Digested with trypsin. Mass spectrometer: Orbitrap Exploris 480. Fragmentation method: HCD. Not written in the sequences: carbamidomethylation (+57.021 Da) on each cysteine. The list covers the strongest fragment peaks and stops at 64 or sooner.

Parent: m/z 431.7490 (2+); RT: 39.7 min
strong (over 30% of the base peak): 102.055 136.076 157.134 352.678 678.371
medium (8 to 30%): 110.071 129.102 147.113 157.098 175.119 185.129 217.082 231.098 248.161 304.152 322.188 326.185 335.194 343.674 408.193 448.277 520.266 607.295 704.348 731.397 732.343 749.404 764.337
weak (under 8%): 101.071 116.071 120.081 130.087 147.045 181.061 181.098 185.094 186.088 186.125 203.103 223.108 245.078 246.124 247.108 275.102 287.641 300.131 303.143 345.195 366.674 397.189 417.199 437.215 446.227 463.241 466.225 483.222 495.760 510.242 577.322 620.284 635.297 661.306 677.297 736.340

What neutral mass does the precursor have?
861.483 Da. Working: subtract the proton mass 1.00728 from the m/z, then multiply by 2.

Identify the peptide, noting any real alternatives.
{"LATELSTK": 0.99}

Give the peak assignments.
102.06 is immonium E; 129.10 is y1-H2O; 130.09 is y1-NH3; 147.11 is y1; 157.13 is a2; 185.13 is b2; 248.16 is y2; 335.19 is y3; 448.28 is y4; 577.32 is y5; 678.37 is y6; 731.40 is y7-H2O; 749.40 is y7